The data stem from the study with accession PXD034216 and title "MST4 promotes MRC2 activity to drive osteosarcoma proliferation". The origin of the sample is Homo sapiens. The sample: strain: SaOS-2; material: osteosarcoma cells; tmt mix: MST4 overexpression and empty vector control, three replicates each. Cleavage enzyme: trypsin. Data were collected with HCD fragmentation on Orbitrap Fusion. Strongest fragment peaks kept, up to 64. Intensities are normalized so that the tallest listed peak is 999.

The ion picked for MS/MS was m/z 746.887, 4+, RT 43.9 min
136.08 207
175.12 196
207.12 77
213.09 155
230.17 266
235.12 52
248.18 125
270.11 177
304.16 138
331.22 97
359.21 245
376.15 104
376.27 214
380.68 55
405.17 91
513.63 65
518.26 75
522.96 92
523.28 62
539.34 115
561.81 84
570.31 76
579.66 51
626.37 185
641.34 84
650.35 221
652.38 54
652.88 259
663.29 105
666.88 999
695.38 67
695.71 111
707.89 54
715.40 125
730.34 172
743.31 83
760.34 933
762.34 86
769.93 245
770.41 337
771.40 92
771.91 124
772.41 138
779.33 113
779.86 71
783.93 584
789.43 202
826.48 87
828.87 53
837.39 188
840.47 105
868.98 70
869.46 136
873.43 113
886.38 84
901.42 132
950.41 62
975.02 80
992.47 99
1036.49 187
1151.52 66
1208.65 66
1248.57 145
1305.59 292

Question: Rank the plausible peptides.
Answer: [TMT6plex]-EPNAEVPRPIPHIGPDYIPTEEER
ID confidence: 99%
Runners-up: nothing close

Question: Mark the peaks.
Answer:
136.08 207 imm Y
175.12 196 y1
207.12 77 int(PH-28)
213.09 155 int(PD)
230.17 266 tag ion
235.12 52 int(PH)
248.18 125 ?
270.11 177 int(GPD)
304.16 138 y2
331.22 97 a1
359.21 245 b1
376.15 104 int(PDY)
376.27 214 ?
380.68 55 y6(2+)
405.17 91 ?
513.63 65 ?
518.26 75 ?
522.96 92 b12(3+)
523.28 62 ?
539.34 115 ?
561.81 84 b8(2+)
570.31 76 b3
579.66 51 b14(3+)
626.37 185 ?
641.34 84 b4
650.35 221 b16(3+)
652.38 54 ?
652.88 259 ?
663.29 105 y5
666.88 999 b10(2+)
695.38 67 ?
695.71 111 ?
707.89 54 ?
715.40 125 b11(2+)
730.34 172 ?
743.31 83 y6-17
760.34 933 y6
762.34 86 ?
769.93 245 ?
770.41 337 ?
771.40 92 ?
771.91 124 ?
772.41 138 ?
779.33 113 ?
779.86 71 ?
783.93 584 b12(2+)
789.43 202 ?
826.48 87 ?
828.87 53 ?
837.39 188 ?
840.47 105 b13(2+)
868.98 70 b14(2+)
869.46 136 ?
873.43 113 y7
886.38 84 ?
901.42 132 ?
950.41 62 ?
975.02 80 b16(2+)
992.47 99 ?
1036.49 187 y8
1151.52 66 y9
1208.65 66 ?
1248.57 145 y10
1305.59 292 y11